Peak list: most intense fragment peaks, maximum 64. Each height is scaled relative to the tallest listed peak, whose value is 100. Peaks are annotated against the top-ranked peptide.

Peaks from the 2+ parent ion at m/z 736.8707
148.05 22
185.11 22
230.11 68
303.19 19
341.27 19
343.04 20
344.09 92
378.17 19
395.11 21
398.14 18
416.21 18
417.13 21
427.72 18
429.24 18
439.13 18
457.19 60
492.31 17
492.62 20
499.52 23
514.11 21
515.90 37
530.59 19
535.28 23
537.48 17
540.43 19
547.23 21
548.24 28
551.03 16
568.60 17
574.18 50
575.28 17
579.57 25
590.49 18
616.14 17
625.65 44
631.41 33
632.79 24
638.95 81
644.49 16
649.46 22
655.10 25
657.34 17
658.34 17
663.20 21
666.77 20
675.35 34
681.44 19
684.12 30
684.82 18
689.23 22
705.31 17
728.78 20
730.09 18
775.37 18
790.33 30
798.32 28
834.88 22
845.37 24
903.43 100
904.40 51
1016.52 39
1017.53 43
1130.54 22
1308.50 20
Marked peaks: y2 +RK 303.19, y5 +NEE 675.35, y6 +D 790.33, y7 +L 903.43, y8 +I 1016.52, b2 +ND 230.11, b3 +N 344.09, b4 +L 457.19, b7 +ILD 798.32, y5-18 657.34, b4-18 439.13, a4 429.24, y7 isotope 904.40
Match: NDNLILDNEERK (prob. 0.99)
Calculated mass: 1471.7267 Da
Precursor mass error: +0.1 ppm
Protein match: Cna B-type (Tery_3498, Q10YT6)
Residues: 1340-1351
Organism: Trichodesmium erythraeum
Precursor neutral mass: 1471.727 Da
Order not shown by the fragments: N1-D2, N8-E10, R11-K12

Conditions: Origin (species): Trichodesmium erythraeum IMS101. Recorded for this sample: strain: IMS101. Digestion of the proteins employed trypsin. Mass spectrometer: Orbitrap Fusion. Expect fragment mass errors of up to 0.5 m/z.